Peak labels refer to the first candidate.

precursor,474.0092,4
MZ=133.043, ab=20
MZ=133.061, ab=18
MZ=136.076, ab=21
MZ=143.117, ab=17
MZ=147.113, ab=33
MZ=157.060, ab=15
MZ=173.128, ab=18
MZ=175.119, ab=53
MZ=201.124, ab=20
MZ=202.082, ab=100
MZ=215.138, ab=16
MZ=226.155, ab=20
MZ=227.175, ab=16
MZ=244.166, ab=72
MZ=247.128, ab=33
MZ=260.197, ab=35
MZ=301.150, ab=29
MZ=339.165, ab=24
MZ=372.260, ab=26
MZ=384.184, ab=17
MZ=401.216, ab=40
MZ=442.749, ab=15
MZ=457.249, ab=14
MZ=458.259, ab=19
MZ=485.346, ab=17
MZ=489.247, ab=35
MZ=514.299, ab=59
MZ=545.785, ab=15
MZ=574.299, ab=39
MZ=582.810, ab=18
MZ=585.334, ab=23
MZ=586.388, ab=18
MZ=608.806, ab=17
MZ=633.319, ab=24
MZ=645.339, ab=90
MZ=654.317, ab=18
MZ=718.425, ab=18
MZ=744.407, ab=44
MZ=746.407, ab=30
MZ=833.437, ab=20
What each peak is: 147.113 -> y1 +K, 244.166 -> y2 +P, 372.260 -> y3 +K, 485.346 -> y4 +I, 586.388 -> y5 +T, 384.184 -> b6++, 489.247 -> b8++ +PL, 545.785 -> b9++ +L, 574.299 -> b10++ +G, 654.317 -> b11++ +C(cam), 226.155 -> y2-H2O, 133.043 -> immonium C(cam), 136.076 -> immonium Y
Likeliest peptide: M(ox)N(deam)KYGRPLLGC(cam)TIKPK, probability 0.80; MN(deam)KYGRP(ox)LLGC(cam)TIKPK, probability 0.15
The doubt is over which residue is modified.

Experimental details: Protein digestion was performed with trypsin. Fragmentation was carried out by HCD, with Q Exactive as the instrument.